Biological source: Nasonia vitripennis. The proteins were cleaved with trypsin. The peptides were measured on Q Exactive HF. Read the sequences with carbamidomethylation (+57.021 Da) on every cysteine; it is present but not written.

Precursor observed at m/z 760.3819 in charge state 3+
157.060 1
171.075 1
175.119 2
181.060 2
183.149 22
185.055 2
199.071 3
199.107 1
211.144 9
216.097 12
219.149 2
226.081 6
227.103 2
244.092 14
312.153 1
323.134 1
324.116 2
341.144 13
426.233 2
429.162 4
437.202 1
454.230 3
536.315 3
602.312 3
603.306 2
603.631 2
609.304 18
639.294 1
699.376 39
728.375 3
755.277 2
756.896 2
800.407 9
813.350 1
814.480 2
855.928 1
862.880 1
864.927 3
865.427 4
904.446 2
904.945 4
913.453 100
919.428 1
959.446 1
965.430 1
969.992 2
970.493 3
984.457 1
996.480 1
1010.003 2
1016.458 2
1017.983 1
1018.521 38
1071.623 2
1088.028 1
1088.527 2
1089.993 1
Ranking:
#1 NEPIPESDPNDRTPTAGLLSR (prob. 99%)
PTMs: none | Elemental formula: C95H155N29O36 | Error: +2.2 ppm | Share of listed intensity explained: 84% | Bond coverage: 10 of 20 | Protein match: Trehalose-6-phosphate synthase (100120006, A0A7M7IZH9) | Location: 69-89 | Precursor neutral mass: 2278.124 Da | Residues the ladder does not order: N1-E2, P9-D11, R12-T13, P14-S20
Ions assigned:
175.119	y1
814.480	y8
1071.623	y10
536.315	y10^2
699.376	y13^2
756.896	y14^2
800.407	y15^2
864.927	y16^2
913.453	y17^2
969.992	y18^2
1018.521	y19^2
244.092	b2
341.144	b3
454.230	b4
855.928	y16-H2O^2
904.446	y17-H2O^2
904.945	y17-NH3^2
1010.003	y19-NH3^2
226.081	b2-H2O
323.134	b3-H2O
324.116	b3-NH3
437.202	b4-NH3
216.097	a2
426.233	a4
183.149	internal PI-CO
199.107	internal TP
211.144	internal PI
227.103	internal EP
429.162	internal PESD
639.294	internal PIPESD
865.427	y16^2+i
970.493	y18^2+i